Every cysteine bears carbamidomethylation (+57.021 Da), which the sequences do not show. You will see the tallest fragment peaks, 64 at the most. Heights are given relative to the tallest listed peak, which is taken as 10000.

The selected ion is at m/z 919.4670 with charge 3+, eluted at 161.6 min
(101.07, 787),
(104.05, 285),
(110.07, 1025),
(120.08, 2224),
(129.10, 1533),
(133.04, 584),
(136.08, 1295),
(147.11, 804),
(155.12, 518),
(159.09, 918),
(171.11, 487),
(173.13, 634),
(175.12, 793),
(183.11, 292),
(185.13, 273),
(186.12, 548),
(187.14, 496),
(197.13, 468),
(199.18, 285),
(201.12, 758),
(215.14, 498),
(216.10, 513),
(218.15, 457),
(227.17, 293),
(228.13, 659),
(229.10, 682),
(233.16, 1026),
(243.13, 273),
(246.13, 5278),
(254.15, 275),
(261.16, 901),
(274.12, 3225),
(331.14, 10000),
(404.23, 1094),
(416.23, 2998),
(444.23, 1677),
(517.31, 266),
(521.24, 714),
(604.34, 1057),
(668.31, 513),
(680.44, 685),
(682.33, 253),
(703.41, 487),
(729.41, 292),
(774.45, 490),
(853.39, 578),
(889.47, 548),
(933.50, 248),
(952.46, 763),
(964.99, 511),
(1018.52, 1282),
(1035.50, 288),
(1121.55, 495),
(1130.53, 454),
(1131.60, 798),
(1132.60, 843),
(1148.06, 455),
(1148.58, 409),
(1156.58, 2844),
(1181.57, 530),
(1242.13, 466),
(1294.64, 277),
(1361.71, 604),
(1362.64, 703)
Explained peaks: 101.07 -> imm Q, 110.07 -> imm H, 120.08 -> imm F, 129.10 -> y1-H2O, 133.04 -> a1, 147.11 -> y1, 159.09 -> imm W, 171.11 -> internal LG, 201.12 -> y2-NH3, 215.14 -> internal IE-CO, 216.10 -> internal NT, 218.15 -> y2, 243.13 -> internal IE, 246.13 -> a2, 274.12 -> b2, 331.14 -> b3, 404.23 -> y3, 416.23 -> a4, 444.23 -> b4, 517.31 -> y4, 521.24 -> internal PNTAH, 604.34 -> y5, 668.31 -> internal PNTAHF, 703.41 -> y6, 774.45 -> y7, 889.47 -> y8, 964.99 -> y17^2+, 1018.52 -> y9, 1131.60 -> y10, 1132.60 -> y10 13C, 1148.06 -> y21-NH3^2+, 1156.58 -> y21^2+
Peptide: CLGIPNTAHFANVTQIEDAVSLWAK picked at isotope +1
Match confidence: 0.90
Monoisotopic mass: 2754.3799 Da; Intensity explained: 73%; Species: Homo sapiens

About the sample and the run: Source organism: Homo sapiens. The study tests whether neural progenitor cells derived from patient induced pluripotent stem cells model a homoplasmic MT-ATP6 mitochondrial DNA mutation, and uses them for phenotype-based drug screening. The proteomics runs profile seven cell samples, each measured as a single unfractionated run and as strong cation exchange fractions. Sample details: method: strong cation exchange fractionation; extract: strong cation exchange peptide fraction; fraction: SCX fraction X. The digesting enzyme was trypsin. Precursors were fragmented using HCD.